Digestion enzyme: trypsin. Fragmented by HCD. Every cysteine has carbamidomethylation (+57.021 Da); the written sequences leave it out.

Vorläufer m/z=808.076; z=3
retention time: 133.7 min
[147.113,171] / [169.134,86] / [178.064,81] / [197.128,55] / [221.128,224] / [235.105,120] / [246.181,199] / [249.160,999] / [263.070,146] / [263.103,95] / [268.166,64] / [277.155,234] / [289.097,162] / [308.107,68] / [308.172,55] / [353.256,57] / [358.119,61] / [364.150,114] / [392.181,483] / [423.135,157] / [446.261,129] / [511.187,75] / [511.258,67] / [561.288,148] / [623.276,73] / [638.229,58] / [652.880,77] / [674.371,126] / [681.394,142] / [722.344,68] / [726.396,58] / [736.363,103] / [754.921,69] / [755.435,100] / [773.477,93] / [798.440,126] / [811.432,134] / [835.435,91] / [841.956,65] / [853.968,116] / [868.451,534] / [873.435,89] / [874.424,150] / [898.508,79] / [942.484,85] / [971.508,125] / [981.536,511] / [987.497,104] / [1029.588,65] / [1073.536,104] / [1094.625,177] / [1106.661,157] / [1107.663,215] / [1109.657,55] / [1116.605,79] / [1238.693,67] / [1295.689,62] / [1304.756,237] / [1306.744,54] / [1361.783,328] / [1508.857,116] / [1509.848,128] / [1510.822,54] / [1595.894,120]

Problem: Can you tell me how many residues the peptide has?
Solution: A total of 21 residues.

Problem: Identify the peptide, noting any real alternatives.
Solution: YIDFCQSFGPLILGHLDAEVK
Probability correct: 99%
Other possibilities: n/a

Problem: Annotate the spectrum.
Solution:
* 147.113 = y1
* 246.181 = y2
* 446.261 = y4
* 561.288 = y5
* 674.371 = y6
* 811.432 = y7
* 868.451 = y8
* 981.536 = y9
* 1094.625 = y10
* 1304.756 = y12
* 652.880 = y12^2
* 1361.783 = y13
* 681.394 = y13^2
* 1508.857 = y14
* 754.921 = y14^2
* 1595.894 = y15
* 798.440 = y15^2
* 942.484 = y17^2
* 1073.536 = y19^2
* 277.155 = b2
* 392.181 = b3
* 853.968 = y16-NH3^2
* 249.160 = a2
* 263.103 = int DF
* 268.166 = int GPL
* 289.097 = int CQ
* 308.107 = int FC
* 308.172 = int LGH
* 423.135 = int DFC
* 1509.848 = y14 13C

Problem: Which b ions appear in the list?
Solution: b2 and b3.

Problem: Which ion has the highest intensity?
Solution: The ion at m/z 249.160 is a2, corresponding to the first 2 residues (YI), charge 1+, minus CO.

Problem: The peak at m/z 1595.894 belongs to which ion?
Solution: That's y15 at m/z 1595.894, in other words the last 15 residues (SFGPLILGHLDAEVK), charge 1+.

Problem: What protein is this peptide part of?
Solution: Glutamate-1-semialdehyde 2,1-aminomutase (hemL, Q6MHT9, Bdellovibrio bacteriovorus), residues 54 to 74.